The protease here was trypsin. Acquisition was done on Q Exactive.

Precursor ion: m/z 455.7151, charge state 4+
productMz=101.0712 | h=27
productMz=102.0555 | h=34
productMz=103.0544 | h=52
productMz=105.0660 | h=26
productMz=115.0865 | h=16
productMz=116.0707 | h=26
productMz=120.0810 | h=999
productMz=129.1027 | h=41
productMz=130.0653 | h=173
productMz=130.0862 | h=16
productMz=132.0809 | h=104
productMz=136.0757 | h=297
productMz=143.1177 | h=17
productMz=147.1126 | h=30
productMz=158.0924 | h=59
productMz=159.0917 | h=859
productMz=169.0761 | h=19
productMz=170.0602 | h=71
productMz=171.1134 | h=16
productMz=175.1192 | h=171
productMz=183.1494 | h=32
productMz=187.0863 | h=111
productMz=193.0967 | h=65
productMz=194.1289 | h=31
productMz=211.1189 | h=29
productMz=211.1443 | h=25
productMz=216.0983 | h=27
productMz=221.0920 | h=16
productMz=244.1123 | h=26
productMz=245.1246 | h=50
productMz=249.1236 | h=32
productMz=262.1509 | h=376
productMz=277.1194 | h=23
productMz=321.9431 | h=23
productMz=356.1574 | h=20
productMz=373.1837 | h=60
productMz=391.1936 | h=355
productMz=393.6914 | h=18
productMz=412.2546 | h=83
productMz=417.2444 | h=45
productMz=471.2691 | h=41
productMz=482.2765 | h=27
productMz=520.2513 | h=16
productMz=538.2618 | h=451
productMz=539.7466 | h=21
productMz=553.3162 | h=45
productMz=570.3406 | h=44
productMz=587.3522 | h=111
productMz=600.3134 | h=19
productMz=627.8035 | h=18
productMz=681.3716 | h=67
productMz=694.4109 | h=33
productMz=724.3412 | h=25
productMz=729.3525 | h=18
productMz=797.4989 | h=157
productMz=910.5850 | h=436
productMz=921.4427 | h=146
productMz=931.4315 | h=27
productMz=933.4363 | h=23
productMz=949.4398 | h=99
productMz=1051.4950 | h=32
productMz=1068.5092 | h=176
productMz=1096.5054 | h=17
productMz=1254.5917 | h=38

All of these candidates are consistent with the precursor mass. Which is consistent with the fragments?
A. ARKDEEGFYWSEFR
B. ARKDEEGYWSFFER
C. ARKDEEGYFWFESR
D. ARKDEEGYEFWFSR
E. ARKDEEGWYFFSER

ARKDEEGYFWFESR, option C. Series b and y, matched ions: 9 for A, 6 for B, 11 for C, 8 for D and 7 for E.

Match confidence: high
Identified fragments: 120.0810 -> F immonium, 159.0917 -> W immonium, 538.2618 -> y4, 262.1509 -> y2, 391.1936 -> y3, 136.0757 -> Y immonium, 1068.5092 -> a9, 175.1192 -> y1, 921.4427 -> a8, 949.4398 -> b8, 193.0967 -> internal GY-CO, 373.1837 -> y3-H2O, 158.0924 -> y1-NH3, 245.1246 -> y2-NH3, 471.2691 -> b4, 102.0555 -> E immonium, 249.1236 -> internal FE-CO, 211.1189 -> b2-NH3, 931.4315 -> b8-H2O, 724.3412 -> y5, 277.1194 -> internal FE, 539.7466 -> b9-H2O++, 600.3134 -> b5, 729.3525 -> b6, 393.6914 -> b7++, 1096.5054 -> b9, 221.0920 -> internal GY, 520.2513 -> y4-H2O